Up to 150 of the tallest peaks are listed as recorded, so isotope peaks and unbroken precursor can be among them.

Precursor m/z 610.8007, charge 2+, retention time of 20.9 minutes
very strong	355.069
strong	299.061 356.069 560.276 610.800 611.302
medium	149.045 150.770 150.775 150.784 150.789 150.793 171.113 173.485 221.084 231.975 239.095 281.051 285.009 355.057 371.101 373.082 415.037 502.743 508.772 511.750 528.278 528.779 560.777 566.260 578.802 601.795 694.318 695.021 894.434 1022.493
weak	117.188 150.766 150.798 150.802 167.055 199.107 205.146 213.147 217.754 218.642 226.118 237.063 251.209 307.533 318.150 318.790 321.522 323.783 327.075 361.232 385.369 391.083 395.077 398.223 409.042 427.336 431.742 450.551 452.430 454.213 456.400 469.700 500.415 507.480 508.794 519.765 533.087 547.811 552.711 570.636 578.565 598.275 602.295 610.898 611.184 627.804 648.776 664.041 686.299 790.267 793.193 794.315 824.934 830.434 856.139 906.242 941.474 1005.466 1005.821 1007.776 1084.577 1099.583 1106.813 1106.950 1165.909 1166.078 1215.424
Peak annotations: 610.800 prec++, 611.302 prec++ 13C, 560.276 y10++, 894.434 y8, 566.260 y5, 1022.493 y9, 560.777 y10++ 13C, 528.278 y10-CH4SO++, 511.750 y9++, 694.318 y6, 528.779 y10-CH4SO++ 13C, 601.795 prec-H2O++, 578.802 prec-CH4SO++, 171.113 a2, 502.743 y9-H2O++, 830.434 y8-CH4SO, 602.295 prec-H2O++ 13C, 1005.466 y9-NH3, 199.107 b2
Leading candidate: TPQSLQTGM[+15.9949]NK
Chance of being right: 90%
Modifications: oxidation on M9; Chemical formula: C49H85N15O19S; Calculated mass: 1219.5867 Da; Error: +0.1 ppm; Matched intensity: 25%; Backbone bonds with an ion: 5 of 10; Source protein: Uncharacterized protein (CHLRE_09g409350v5, A0A2K3DFI2); Residues: 565-575; Protein's organism: Chlamydomonas reinhardtii; Order taken from the database: S4-L5, T7-K11

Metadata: The sample comes from Chlamydomonas reinhardtii. Sample conditions: material: soluble secretome of mating gametes; extract: SDS-PAGE gel slice, tryptic digest. The protease here was trypsin. For these measurements the instrument was Orbitrap Fusion.